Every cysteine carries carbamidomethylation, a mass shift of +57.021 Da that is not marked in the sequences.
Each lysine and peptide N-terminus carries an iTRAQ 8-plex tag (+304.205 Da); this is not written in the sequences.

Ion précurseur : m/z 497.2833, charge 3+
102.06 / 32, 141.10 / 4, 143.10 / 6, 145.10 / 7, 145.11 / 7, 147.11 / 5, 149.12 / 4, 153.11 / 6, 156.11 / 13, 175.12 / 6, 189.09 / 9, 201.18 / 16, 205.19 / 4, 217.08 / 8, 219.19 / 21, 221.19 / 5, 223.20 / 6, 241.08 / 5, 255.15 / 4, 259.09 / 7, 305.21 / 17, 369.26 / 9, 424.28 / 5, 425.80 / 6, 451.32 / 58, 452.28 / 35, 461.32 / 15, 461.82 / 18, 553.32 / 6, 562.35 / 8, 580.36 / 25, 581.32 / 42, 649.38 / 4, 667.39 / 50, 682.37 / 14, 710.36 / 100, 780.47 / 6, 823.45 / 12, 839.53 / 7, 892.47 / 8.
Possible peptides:
1. FEELSEK 99%
Chemical formula: C53[13C]14H108N14[15N]2O21; Precursor error: -0.3 ppm; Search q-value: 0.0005; Observed mass: 1488.828 Da
Assignments: 451.32 [y1]; 580.36 [y2]; 667.39 [y3]; 780.47 [y4]; 452.28 [b1]; 581.32 [b2]; 710.36 [b3]; 823.45 [b4]; 562.35 [y2-H2O]; 649.38 [y3-H2O]; 892.47 [b5-H2O]; 424.28 [a1]; 553.32 [a2]; 682.37 [a3]; 189.09 [internal SE-CO]; 217.08 [internal SE]; 241.08 [internal EE-H2O]; 259.09 [internal EE]; 102.06 [imm. E]; 305.21 [tag ion]

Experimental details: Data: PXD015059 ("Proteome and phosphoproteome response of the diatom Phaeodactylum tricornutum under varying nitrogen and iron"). Sample organism: Phaeodactylum tricornutum. Sample conditions: material: cells. Protease: trypsin. The measurements were made on LTQ Orbitrap Velos.